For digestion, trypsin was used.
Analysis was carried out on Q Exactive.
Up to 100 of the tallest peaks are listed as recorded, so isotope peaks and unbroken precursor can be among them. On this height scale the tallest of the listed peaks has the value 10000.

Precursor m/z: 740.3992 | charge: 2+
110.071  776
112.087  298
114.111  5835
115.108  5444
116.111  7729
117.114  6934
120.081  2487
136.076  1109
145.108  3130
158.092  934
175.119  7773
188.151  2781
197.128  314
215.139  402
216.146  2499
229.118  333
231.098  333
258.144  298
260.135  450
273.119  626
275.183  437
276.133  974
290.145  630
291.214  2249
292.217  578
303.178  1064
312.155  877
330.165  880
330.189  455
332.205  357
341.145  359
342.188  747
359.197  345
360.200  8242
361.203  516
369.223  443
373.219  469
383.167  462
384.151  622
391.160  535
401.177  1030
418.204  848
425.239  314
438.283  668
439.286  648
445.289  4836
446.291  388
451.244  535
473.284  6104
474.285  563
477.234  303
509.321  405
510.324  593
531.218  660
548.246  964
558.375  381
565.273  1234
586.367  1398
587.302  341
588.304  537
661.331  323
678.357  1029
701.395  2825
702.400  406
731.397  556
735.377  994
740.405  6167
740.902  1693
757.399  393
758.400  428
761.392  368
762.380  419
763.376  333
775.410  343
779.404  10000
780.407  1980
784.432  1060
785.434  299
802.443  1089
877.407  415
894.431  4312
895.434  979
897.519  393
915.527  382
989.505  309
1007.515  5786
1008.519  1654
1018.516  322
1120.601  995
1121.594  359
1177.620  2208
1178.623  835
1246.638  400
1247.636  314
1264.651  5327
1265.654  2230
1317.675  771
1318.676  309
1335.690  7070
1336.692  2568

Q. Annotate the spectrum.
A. immonium R-NH3 = 112.087; reporter = 114.111; reporter = 115.108; reporter = 116.111; reporter = 117.114; immonium F = 120.081; cleaved tag = 145.108; y_1-NH3 = 158.092; y_1 = 175.119; a_1 = 188.151; internal TL-H2O = 197.128; internal TL = 215.139; b_1 = 216.146; internal ID = 229.118; internal SGI = 258.144; y_2-NH3 = 273.119; a_2 = 275.183; internal FQ = 276.133; y_2 = 290.145; b_2 = 303.178; internal IDT-H2O = 312.155; internal IDT = 330.165; a_3 = 332.205; b_3-H2O = 342.188; b_3 = 360.200; b_3+i = 361.203; internal FQD = 391.160; y_3-NH3 = 401.177; y_3 = 418.204; a_4 = 445.289; a_4+i = 446.291; b_4 = 473.284; b_4+i = 474.285; internal DTLF = 477.234; y_4-NH3 = 548.246; a_5 = 558.375; y_4 = 565.273; b_5 = 586.367; y_5-NH3 = 661.331; y_5 = 678.357; b_6 = 701.395; b_6+i = 702.400; prec-H2O²⁺ = 731.397; y_6-H2O = 761.392; y_6-NH3 = 762.380; y_6 = 779.404; y_6+i = 780.407; b_7-H2O = 784.432; b_7-H2O+i = 785.434; b_7 = 802.443; y_7-NH3 = 877.407; y_7 = 894.431; y_7+i = 895.434; b_8-H2O = 897.519; b_8 = 915.527; y_8-H2O = 989.505; y_8 = 1007.515; y_8+i = 1008.519; y_9 = 1120.601; y_10 = 1177.620; y_10+i = 1178.623; y_11-H2O = 1246.638; y_11-H2O+i = 1247.636; y_11 = 1264.651; y_11+i = 1265.654

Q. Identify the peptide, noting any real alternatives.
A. (+144.10)-ASGIIDTLFQDR
Conf.: almost certain